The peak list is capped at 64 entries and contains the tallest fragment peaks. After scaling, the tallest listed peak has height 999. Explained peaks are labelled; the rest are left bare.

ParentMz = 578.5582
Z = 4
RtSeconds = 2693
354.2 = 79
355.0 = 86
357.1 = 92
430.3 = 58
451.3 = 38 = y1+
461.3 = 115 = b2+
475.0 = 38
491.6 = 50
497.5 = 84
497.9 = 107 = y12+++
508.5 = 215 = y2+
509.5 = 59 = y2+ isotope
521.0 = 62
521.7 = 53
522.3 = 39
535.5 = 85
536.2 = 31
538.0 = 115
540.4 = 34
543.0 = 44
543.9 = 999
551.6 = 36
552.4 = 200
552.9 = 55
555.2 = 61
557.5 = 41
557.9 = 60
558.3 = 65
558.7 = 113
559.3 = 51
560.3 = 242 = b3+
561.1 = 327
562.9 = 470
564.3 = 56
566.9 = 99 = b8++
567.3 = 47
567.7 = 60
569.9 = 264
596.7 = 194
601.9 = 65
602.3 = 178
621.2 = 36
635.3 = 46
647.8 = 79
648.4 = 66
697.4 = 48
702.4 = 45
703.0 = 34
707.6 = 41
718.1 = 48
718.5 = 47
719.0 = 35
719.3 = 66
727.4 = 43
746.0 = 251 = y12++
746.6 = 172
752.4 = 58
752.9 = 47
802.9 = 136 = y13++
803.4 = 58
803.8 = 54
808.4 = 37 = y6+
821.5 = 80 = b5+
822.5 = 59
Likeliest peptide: (+304.21)-GVVM(+15.99)NPVDHPHGGGEGK(+304.21)
Posterior probability: 99%
Modified residues: a TMTpro tag on the N-terminus, oxidation on M4 and a TMTpro tag on K17; Mass error: +0.0 ppm; Intensity explained: 20%; Bond coverage: 8 of 16; Protein: Large ribosomal subunit protein uL2 (rplB, A0A291QE81); Residues the ladder does not order: G1-V2, P6-D8, H9-H11, G12-E15

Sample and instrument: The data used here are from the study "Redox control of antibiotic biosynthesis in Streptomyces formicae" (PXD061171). Sample species: Streptomyces formicae. Recorded for this sample: material: whole-cell biomass; medium: SFM agar; time: 5 days growth. The digest was prepared with trypsin. These are CID spectra acquired on Orbitrap Eclipse. MS2 resolution: low (0.5 m/z tolerance).